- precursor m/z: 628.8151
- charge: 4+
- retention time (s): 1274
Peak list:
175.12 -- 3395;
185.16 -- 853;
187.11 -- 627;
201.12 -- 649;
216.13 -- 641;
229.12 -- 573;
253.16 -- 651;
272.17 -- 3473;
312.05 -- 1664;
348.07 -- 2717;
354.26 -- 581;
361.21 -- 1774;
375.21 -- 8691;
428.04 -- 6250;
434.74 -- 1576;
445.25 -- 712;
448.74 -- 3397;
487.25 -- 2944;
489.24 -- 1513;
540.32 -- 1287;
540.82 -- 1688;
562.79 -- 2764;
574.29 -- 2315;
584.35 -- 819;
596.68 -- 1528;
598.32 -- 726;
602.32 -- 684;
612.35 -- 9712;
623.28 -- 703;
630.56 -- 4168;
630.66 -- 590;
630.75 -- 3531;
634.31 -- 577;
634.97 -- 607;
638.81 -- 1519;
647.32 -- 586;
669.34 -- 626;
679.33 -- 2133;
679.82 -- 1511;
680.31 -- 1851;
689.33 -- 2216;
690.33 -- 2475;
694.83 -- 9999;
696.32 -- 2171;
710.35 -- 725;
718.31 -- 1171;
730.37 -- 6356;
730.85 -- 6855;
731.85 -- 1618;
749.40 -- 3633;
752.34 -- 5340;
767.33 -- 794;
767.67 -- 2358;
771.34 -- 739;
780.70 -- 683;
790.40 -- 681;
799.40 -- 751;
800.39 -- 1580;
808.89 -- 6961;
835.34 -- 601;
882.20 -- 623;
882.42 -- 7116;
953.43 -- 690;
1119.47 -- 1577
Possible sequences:
1. IRAAAEHFIDIRPMSDDEAAQR (confident, 99%)
Modifications: none
Precursor error: +1.0 ppm
Matched intensity: 47%
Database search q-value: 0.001
From protein: protein O-GlcNAc transferase (CCNA_01164, A0A0H3C799)
Species: Caulobacter vibrioides
Observed mass: 2511.231 Da
Residues the ladder does not order: R2-E6, I11-R12, P13-D17, A19-Q21
What each peak is:
- y12++, 694.83
- b6+, 612.35
- b7++, 375.21
- y15++, 882.42
- y14++, 808.89
- y13++, 752.34
- b7+, 749.40
- b8++, 448.74
- y1+, 175.12
- b10++, 562.79
- y5+, 574.29
- y21+++, 800.39
- y10+, 1119.47
- a6+, 584.35
- y4+, 445.25
- b2-NH3+, 253.16
- ID-CO internal, 201.12
- y16+++, 634.31
- ID internal, 229.12

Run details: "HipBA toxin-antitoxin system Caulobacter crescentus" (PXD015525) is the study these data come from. Species of origin: Caulobacter vibrioides NA1000. The study examines three hipBA toxin-antitoxin modules in Caulobacter crescentus and their role in antibiotic persistence and phosphorylation of aminoacyl-tRNA synthetases. These runs are an initial phosphoproteome of unstressed wild-type NA1000 in exponential growth, analysed as strong cation exchange fractions enriched for phosphopeptides. Protease: trypsin. Instrument used: Q Exactive. Fragmentation used: HCD.